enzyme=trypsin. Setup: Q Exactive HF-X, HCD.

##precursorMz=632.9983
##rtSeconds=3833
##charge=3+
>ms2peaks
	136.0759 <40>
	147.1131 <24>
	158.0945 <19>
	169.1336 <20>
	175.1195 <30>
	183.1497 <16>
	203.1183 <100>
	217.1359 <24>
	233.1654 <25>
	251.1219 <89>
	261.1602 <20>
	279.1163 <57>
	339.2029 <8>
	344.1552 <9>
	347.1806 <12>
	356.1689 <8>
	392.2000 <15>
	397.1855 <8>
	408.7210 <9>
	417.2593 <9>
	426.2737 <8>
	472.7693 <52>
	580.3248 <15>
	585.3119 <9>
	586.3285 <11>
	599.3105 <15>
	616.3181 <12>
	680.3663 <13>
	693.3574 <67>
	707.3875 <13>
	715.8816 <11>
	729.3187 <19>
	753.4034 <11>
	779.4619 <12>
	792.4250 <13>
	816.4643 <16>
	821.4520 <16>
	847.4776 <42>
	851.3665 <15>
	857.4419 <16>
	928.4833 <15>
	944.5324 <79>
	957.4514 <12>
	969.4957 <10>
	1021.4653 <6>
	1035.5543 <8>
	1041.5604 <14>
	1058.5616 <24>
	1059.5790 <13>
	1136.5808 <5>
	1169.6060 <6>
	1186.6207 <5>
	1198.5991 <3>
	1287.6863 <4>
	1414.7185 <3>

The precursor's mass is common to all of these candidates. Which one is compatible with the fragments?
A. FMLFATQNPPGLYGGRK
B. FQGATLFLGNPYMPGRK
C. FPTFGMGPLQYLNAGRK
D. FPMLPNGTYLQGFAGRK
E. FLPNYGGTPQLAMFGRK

A = FMLFATQNPPGLYGGRK. Match counts for b and y ions: 12 for A, 1 for B, 3 for C, 3 for D and 2 for E.

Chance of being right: 99%
Matched peaks:
m/z 251.1219: a2
m/z 944.5324: y9
m/z 279.1163: b2
m/z 472.7693: y9++
m/z 847.4776: y8
m/z 136.0759: Imm-Y
m/z 233.1654: internal-LF-CO
m/z 147.1131: y1
m/z 1058.5616: y10
m/z 261.1602: internal-LF
m/z 392.2000: b3
m/z 580.3248: y5
m/z 1041.5604: y10-NH3
m/z 753.4034: y14++
m/z 585.3119: y11-NH3++
m/z 344.1552: internal-TQN
m/z 417.2593: y4
m/z 1169.6060: y11-NH3
m/z 1186.6207: y11
m/z 1287.6863: y12